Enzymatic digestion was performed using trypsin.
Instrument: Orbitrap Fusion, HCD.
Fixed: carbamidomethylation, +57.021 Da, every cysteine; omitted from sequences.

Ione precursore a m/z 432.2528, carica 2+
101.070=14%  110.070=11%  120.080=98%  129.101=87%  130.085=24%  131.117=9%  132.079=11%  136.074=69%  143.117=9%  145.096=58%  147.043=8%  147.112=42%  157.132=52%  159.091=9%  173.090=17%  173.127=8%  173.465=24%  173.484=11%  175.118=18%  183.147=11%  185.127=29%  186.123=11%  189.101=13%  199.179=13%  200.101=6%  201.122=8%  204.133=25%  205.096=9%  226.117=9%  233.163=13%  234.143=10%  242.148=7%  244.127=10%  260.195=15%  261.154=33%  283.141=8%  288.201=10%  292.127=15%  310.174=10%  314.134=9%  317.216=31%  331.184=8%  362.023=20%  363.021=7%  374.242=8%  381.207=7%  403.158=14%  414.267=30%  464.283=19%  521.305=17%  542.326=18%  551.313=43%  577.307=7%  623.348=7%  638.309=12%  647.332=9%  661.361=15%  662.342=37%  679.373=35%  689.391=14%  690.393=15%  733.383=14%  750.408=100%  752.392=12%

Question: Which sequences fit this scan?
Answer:
* IAQSFGLK | 0.99

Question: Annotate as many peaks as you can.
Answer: {"147.112": "y1", "260.195": "y2", "317.216": "y3", "464.283": "y4", "551.313": "y5", "679.373": "y6", "750.408": "y7", "185.127": "b2", "129.101": "y1-H2O", "130.085": "y1-NH3", "661.361": "y6-H2O", "662.342": "y6-NH3", "331.184": "y6-H2O 2+", "733.383": "y7-NH3", "157.132": "a2", "200.101": "int(AQ)", "205.096": "int(FG)", "292.127": "int(SFG)", "101.070": "immonium Q", "120.080": "immonium F"}

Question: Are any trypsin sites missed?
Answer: No, none.

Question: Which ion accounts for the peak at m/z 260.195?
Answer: Assignment for m/z 260.195: y2, i.e. the last 2 residues (LK), charge 1+.

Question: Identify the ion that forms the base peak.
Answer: The ion at m/z 750.408 is y7, corresponding to the last 7 residues (AQSFGLK), charge 1+.